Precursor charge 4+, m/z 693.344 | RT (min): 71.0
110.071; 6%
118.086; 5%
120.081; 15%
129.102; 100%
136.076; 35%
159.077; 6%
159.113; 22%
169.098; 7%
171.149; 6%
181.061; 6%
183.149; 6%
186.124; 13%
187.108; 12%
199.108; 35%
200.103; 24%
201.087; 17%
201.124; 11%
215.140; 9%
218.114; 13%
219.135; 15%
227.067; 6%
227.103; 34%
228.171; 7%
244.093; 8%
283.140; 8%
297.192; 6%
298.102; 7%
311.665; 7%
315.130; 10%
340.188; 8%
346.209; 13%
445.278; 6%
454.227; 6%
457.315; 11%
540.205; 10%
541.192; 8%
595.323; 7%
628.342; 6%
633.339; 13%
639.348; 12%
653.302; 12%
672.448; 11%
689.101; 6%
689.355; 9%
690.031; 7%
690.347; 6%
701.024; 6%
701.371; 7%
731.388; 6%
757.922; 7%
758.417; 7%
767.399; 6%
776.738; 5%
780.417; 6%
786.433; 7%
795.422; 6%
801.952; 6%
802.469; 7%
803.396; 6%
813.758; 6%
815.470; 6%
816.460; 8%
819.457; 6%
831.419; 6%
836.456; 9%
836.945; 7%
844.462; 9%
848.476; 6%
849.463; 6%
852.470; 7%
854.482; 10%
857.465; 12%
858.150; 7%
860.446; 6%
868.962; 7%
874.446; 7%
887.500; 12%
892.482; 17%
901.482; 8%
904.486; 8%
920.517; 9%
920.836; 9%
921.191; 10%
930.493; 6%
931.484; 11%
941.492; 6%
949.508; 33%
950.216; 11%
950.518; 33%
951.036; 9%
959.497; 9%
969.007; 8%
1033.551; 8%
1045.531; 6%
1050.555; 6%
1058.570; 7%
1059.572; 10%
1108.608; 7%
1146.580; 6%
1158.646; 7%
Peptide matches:
* QDAQDLYEAGEKKWGTDEVKFLTV, 90%
Modifications: none; Elemental formula: C124H188N30O42; Matched intensity: 19%; Bond coverage: 9 of 23; Protein match: Annexin A4 (ANXA4, P09525); Protein positions: 173-196; Organism: Homo sapiens; Observed mass: 2769.347 Da; Stretches of unproven order: Q1-D2, D5-Y7, G10-T16, D17-L22
Interpreted peaks: {"imm Y": 136.08, "y8": 950.52, "y2": 219.14, "imm F": 120.08, "y2-H2O": 201.12, "b3": 315.13, "b5-H2O": 540.21, "y16 2+": 904.49, "b2": 244.09, "y9-H2O": 1033.55, "b5-NH3": 541.19, "y17 2+": 969.01, "y15 2+": 868.96, "b3-NH3": 298.10, "b2-NH3": 227.07, "y15-NH3 2+": 860.45, "y20 3+": 776.74, "y1": 118.09}

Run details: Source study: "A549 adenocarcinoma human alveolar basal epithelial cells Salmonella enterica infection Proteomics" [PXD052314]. The study covers Escherichia coli and Homo sapiens. Conditions of this sample: strain: A549; material: cells. Keep in mind that nobody digested this sample with a protease before measuring it. Fragmentation was carried out by HCD, with Orbitrap Exploris 480 as the instrument.